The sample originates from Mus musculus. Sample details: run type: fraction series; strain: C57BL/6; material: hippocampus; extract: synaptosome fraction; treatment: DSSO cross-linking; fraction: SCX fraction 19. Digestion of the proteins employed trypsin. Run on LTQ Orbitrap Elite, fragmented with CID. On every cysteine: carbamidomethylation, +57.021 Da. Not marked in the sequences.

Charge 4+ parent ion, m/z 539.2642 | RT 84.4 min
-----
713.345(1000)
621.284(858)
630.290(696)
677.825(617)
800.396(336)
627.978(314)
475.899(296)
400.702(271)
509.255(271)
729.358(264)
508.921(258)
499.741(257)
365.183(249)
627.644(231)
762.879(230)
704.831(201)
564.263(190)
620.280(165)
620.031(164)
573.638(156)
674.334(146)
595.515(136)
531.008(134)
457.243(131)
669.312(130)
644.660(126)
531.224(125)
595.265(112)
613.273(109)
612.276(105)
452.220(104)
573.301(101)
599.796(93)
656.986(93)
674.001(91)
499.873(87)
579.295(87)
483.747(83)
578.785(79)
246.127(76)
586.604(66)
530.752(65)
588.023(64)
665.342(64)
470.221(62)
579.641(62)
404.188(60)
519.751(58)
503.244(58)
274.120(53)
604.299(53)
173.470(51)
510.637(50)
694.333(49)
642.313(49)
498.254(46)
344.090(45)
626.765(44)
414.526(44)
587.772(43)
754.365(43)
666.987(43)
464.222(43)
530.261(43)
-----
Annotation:
- a2+, 246.127
- b2+, 274.120
- y10+++, 414.526
- y11+++, 452.220
- y7++, 464.222
- y12+++, 475.899
- y8++, 499.741
- y13+++, 508.921
- y13+++ isotope, 509.255
- b5+, 531.224
- y9++, 564.263
- b6-H2O+, 612.276
- y10++, 621.284
- y17+++, 627.644
- y17+++ isotope, 627.978
- b6+, 630.290
- y18+++, 665.342
- y11-NH3++, 669.312
- y11++, 677.825
- y5-NH3+, 694.333
- y12-NH3++, 704.831
- y12++, 713.345
- b7+, 729.358
- y13-NH3++, 754.365
- y13++, 762.879
- b8+, 800.396
ID: CIAGEVVALNEAESNHERR (prob. 0.99)
Modified residues: only the fixed ones | Backbone bonds with an ion: 10 of 18 | From protein: DmX-like protein 1 (Dmxl1, Q6PNC0) | Species: Mus musculus | Observed mass: 2153.028 Da